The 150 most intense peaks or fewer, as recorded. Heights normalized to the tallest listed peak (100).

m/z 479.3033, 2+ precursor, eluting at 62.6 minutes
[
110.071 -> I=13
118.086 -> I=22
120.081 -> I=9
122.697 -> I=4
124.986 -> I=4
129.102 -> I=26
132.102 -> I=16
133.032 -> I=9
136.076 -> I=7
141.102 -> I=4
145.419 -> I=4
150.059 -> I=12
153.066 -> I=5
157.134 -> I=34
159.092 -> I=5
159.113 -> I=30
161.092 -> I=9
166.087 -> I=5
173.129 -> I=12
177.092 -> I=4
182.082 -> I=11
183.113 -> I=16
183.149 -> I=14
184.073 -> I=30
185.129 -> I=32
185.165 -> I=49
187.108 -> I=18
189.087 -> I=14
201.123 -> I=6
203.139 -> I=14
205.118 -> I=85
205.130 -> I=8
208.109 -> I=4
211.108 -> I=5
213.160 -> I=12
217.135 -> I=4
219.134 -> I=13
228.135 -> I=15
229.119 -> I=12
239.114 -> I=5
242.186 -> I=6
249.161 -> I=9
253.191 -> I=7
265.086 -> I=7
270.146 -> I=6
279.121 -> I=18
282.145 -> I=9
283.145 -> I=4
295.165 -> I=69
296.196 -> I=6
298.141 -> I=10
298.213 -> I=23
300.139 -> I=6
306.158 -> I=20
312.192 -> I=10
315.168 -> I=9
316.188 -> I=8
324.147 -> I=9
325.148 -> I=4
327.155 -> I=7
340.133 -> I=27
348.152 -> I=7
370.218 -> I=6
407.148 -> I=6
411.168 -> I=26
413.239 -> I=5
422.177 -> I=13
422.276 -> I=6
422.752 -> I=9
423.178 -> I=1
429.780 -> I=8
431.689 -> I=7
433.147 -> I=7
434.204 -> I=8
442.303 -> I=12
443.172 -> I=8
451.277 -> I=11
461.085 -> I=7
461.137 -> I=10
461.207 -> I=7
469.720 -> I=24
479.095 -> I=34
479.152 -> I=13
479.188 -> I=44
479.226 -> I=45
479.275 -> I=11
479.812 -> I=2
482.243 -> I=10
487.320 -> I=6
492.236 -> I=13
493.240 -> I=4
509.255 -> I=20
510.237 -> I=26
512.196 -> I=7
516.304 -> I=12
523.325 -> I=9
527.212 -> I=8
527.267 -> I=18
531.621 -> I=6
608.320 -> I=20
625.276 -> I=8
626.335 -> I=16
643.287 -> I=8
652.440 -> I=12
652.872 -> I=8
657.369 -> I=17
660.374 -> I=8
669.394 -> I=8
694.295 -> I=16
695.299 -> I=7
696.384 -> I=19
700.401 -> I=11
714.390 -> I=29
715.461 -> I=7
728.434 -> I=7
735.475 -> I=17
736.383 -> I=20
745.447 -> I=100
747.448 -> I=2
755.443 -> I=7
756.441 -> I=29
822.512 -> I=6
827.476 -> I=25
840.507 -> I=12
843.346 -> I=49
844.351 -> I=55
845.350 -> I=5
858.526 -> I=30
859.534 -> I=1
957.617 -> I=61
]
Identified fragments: y1 118.086, y2 205.118, y5 516.304, y7 745.447, y8 858.526, b2 213.160, b4 442.303, b6 652.440, y2-H2O 187.108, b7-H2O 735.475, b8-H2O 822.512, a2 185.165, internal-TPI 312.192, internal-TPIT 413.239, y8 iso1 859.534
Proposed peptides:
  VLKTPITSV (prob. 0.99)
Precursor mass error: +1.5 ppm | Matched intensity: 20% | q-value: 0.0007 | Source protein: Zinc finger homeobox protein 3 (ZFHX3, Q15911) | Location: 410-418 | Stretches of unproven order: K3-T4, P5-I6

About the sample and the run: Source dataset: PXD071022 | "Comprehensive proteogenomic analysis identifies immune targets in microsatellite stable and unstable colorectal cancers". Organism: Homo sapiens. Conditions of this sample: material: primary tumor tissue (colon); clinical group: colorectal adenocarcinoma; extract: HLA class I peptides (W6/32 immunoprecipitation). Which protease was used? None; the peptides were measured undigested. Instrument | Orbitrap Ascend.